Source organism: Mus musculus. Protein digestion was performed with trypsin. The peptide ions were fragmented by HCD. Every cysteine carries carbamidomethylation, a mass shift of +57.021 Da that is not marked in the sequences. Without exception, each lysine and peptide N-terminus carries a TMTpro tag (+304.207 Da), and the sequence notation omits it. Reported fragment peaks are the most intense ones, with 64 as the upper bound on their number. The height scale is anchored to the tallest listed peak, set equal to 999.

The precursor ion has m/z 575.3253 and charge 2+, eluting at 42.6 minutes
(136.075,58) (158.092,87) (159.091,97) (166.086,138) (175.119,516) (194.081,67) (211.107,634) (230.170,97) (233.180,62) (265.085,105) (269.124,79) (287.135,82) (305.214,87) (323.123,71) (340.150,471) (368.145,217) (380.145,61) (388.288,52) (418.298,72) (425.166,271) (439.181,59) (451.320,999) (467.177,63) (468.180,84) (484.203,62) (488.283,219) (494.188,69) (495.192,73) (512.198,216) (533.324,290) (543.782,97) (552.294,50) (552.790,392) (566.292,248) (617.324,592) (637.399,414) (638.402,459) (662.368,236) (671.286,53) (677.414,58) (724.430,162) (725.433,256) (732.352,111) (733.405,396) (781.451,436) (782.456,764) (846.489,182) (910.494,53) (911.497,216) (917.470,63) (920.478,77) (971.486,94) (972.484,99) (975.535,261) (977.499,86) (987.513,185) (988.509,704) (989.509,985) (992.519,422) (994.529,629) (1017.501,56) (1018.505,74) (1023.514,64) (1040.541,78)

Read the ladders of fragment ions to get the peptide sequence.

The uncharged mass of the precursor at m/z 575.3253 (2+) is 1148.636 Da.

From the C-terminus, the y series, with water plus one proton (19.018) as its origin:
y1 175.119: +156.101 = R
y(n) 488.283: +313.164 = an unassigned stretch
y(n) 617.324: +129.041 = E
y(n) 732.352: +115.028 = D
Step from the final y ion to the whole peptide (MH+): 417.29 = L/I with the terminal +304.21

From the N-terminus, the b series, with one proton (1.007) as its origin:
b1 418.298: +417.291 = L/I with the terminal +304.21
b2 533.324: +115.026 = D
b3 662.368: +129.044 = E
b4 733.405: +71.037 = A
b5 846.489: +113.084 = L/I
b6 975.535: +129.046 = E
The whole peptide (MH+ - H2O) lies 156.10 above the last b ion, matching R

The spectrum matches IDEALER, whose calculated mass is 1148.636 Da. Telling L from I takes more than these masses.

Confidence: confident
Ions assigned: y5+ 617.32, y1+ 175.12, b4+ 733.41, b2+ 533.32, b6+ 975.54, b3+ 662.37, y4+ 488.28, b5+ 846.49, y6+ 732.35, y1-NH3+ 158.09, intact tag 305.21, y2-NH3+ 287.14, b1+ 418.30